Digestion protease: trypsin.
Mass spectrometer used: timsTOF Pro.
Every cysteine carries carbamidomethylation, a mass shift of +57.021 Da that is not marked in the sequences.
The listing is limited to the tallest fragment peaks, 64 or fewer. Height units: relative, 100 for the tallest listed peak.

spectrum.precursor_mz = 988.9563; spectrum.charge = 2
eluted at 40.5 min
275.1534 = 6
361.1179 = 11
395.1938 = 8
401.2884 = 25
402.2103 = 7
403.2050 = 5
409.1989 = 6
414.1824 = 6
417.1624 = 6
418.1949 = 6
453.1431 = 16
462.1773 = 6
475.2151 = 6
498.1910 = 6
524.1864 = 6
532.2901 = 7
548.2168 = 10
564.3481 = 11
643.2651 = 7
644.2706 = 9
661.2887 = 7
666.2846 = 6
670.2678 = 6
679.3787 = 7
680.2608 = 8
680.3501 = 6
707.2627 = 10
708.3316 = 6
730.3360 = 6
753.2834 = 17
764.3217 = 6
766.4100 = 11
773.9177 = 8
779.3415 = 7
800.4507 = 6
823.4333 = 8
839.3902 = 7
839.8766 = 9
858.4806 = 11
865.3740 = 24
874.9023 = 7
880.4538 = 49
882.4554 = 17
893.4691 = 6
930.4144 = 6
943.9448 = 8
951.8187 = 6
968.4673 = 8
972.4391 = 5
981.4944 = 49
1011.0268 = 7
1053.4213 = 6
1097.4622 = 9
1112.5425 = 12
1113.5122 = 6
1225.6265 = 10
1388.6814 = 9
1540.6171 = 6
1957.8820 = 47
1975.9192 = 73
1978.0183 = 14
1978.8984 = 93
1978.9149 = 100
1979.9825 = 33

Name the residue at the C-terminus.
R, arginine.

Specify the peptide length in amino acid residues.
It has 17 residues.

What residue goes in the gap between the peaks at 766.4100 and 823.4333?
That is a gap of 57.0233, so it matches glycine (G) (residue mass 57.0215).

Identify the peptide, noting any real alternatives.
1) EVAECYLMTGGSDYLLR - 0.99

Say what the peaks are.
880.4538 is y(8) | 981.4944 is y(9) | 401.2884 is y(3) | 865.3740 is b(7) | 453.1431 is int(ECY) | 1112.5425 is y(10) | 564.3481 is y(4) | 766.4100 is y(6) | 361.1179 is int(AEC) | 1225.6265 is y(11) | 1097.4622 is b(9) | 1388.6814 is y(12) | 823.4333 is y(7) | 874.9023 is y(15)(2+) | 839.3902 is y(14)(2+) | 679.3787 is y(5)

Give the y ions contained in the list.
y3, y4, y5, y6, y7, y8, y9, y10, y11, y12, y14 and y15.

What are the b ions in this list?
b7 and b9.

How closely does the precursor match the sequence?
Theoretical m/z 988.9583; mass error -2.0 ppm.

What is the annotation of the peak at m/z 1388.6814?
m/z 1388.6814 corresponds to y(12), i.e. the last 12 residues (YLMTGGSDYLLR), charge 1+.